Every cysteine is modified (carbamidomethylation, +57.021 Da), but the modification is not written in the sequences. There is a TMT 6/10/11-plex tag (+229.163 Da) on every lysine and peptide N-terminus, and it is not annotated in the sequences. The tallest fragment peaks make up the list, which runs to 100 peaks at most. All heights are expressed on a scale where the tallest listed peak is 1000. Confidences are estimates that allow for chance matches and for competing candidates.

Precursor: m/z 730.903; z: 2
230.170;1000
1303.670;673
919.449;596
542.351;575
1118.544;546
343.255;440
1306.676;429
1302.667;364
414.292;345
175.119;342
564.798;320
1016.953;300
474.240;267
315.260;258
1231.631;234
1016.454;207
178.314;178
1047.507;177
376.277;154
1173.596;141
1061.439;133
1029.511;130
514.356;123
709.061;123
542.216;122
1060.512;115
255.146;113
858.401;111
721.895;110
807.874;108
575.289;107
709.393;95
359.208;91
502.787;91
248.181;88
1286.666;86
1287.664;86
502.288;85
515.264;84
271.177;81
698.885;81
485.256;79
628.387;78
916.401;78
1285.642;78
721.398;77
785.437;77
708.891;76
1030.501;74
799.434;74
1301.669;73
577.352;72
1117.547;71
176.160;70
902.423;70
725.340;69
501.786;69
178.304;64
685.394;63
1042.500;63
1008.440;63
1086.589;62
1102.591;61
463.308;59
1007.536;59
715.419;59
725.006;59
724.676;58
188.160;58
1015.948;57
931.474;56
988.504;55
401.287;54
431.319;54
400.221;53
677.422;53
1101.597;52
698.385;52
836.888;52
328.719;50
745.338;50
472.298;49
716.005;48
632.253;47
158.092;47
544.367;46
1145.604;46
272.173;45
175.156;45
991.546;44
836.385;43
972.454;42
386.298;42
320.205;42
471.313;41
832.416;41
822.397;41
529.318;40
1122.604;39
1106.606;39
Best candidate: LAQPCCTLIR (0.99)
PTMs: only the fixed ones; Chemical formula: C59[13C]4H110N17[15N]O17S2; Theoretical neutral mass: 1459.7842 Da; Explained intensity: 41%; Bonds covered: 8 of 9; Order not shown by the fragments: C6-T7
Annotated peaks: y_1-NH3+ at 158.09, y_1+ at 175.12, tag ion at 230.17, y_2-NH3+ at 271.18, a_1+ at 315.26, b_1+ at 343.26, a_2+ at 386.30, y_3+ at 401.29, b_2+ at 414.29, a_3+ at 514.36, b_3+ at 542.35, int(PCCTL) at 632.25, parent-H2O++ at 721.90, int(PCCTLI) at 745.34, b_5+ at 799.43, y_6+ at 822.40, y_7-NH3+ at 902.42, y_7+ at 919.45, b_7-H2O+ at 1042.50, y_8+ at 1047.51, b_7+ at 1060.51, y_9+ at 1118.54, a_8+ at 1145.60, b_8+ at 1173.60
Looks chimeric with: LEGVSLSGESPR (2+, m/z 730.40): y_2+ at 272.17, b_2+ at 472.30, b_3+ at 529.32, b_4+ at 628.39, b_5+ at 715.42, y_8+ at 832.42, y_10+ at 988.50, b_9+ at 1101.60, y_11+ at 1117.55

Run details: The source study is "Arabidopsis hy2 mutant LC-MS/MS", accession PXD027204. The analysed material came from Arabidopsis thaliana. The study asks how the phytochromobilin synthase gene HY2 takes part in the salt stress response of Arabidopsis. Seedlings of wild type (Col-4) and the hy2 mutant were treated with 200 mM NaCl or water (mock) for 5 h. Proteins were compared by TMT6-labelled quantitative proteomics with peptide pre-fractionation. Proteolytic enzyme: trypsin. Instrument: Orbitrap Fusion Lumos, HCD.